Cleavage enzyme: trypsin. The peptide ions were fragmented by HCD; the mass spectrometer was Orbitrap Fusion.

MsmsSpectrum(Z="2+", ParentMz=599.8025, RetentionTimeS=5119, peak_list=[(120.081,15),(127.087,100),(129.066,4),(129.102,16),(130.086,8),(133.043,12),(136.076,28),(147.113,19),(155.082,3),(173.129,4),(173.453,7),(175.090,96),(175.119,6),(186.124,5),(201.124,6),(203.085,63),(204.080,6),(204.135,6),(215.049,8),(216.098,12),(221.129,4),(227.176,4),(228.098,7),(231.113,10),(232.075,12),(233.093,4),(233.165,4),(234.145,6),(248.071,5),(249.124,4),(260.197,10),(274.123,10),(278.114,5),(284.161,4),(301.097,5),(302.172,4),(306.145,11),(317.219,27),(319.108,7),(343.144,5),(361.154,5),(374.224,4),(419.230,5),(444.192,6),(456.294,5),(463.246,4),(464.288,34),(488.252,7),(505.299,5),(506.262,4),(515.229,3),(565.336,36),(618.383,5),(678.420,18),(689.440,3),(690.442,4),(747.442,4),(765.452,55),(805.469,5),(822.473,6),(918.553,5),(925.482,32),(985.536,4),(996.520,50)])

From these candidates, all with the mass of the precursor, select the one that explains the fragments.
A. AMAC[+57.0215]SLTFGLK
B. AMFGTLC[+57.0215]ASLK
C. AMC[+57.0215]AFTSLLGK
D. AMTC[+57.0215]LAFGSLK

A = AMAC[+57.0215]SLTFGLK. b and y ions matched in the spectrum: 12 for A, 4 for B, 7 for C and 4 for D.

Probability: 0.99
Fragment matches: immonium F 120.081, y1-H2O 129.102, y1-NH3 130.086, immonium C(cam) 133.043, y1 147.113, internal-SL-CO 173.129, a2 175.090, internal-SL 201.124, b2 203.085, internal-AC[+57.0215]-CO 204.080, internal-TF-CO 221.129, internal-TF-H2O 231.113, internal-AC[+57.0215] 232.075, internal-C[+57.0215]S 248.071, internal-TF 249.124, y2 260.197, b3 274.123, internal-SLT-H2O 284.161, internal-AC[+57.0215]S-H2O 301.097, internal-SLT 302.172, internal-TFG 306.145, y3 317.219, internal-AC[+57.0215]S 319.108, internal-C[+57.0215]SL-H2O 343.144, internal-C[+57.0215]SL 361.154, y7-H2O²⁺ 374.224, internal-LTFG 419.230, y8²⁺ 463.246, y4 464.288, y5 565.336, y6 678.420, y7-H2O 747.442, y7 765.452, y8 925.482, y9 996.520